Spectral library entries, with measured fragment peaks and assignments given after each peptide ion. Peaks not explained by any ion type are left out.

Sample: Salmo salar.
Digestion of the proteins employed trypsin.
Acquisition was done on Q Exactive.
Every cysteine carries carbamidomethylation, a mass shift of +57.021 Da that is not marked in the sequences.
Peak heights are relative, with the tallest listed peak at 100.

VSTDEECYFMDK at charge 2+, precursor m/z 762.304
159.11	60	a2
187.11	38	b2
262.14	60	y2
328.11	16	int. TDE-H2O
346.12	10	int. TDE
393.18	76	y3
442.18	14	int. YFM
471.17	15	int. CYF
540.25	100	y4
703.31	53	y5
863.34	65	y6
992.38	53	y7
1121.43	45	y8
1236.45	43	y9
1337.51	38	y10
Certainty: high, 99%

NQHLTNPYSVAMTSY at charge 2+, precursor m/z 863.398
182.08	52	y1
189.09	60	int. TS
269.11	69	y2
362.16	14	b3-H2O
370.16	18	y3
380.17	62	b3
493.25	28	b4
519.25	88	b9-H2O²⁺
528.25	53	b9²⁺
568.78	56	b10-H2O²⁺
594.30	48	b5
691.32	22	b6-NH3
708.34	100	b6
1037.47	49	b9-H2O
1038.47	50	b9-NH3
Certainty: high, 99%

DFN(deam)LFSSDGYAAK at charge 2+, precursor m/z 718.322
201.12	57	y2-NH3
218.15	12	y2
229.12	11	int. N(deam)L
235.11	100	a2
263.10	23	b2
289.19	21	y3
378.13	7	b3
452.25	9	y4
463.22	11	a4
491.21	6	b4
509.27	32	y5
624.30	8	y6
711.33	18	y7
780.35	4	y8-H2O
798.36	45	y8
927.42	5	y9-H2O
945.43	64	y9
1058.52	5	y10
1156.52	2	y11-NH3
1173.54	13	y11
Certainty: high, 99%